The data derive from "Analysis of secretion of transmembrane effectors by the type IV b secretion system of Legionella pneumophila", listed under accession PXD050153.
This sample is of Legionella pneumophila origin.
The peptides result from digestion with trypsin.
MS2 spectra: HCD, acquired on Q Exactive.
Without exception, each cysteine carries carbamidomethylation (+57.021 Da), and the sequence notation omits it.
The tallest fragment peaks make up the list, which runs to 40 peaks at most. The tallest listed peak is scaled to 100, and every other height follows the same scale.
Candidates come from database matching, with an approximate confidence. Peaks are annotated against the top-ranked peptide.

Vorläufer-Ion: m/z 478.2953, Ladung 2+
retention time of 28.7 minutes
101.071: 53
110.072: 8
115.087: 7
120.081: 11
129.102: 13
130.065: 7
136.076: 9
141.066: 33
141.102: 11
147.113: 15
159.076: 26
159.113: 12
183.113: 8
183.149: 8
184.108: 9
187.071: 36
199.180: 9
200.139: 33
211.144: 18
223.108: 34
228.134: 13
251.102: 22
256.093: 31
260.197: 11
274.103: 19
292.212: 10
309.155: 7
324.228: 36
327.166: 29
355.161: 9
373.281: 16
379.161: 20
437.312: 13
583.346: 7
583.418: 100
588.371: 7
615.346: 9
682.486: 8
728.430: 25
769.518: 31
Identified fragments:
129.102 y1-H2O
147.113 y1
159.076 a2
187.071 b2
256.093 b3-H2O
260.197 y2
274.103 b3
292.212 y5^2
324.228 internal-PIL
355.161 b4-H2O
373.281 y3
437.312 internal-PILI
583.418 y5
682.486 y6
769.518 y7
What it could be:
#1 ADSVPILIK, probability 99%
Precursor mass error: +1.1 ppm
Explained intensity: 48%
Bonds covered: 6 of 8
Precursor neutral mass: 954.576 Da
Stretches of unproven order: A1-D2, P5-I6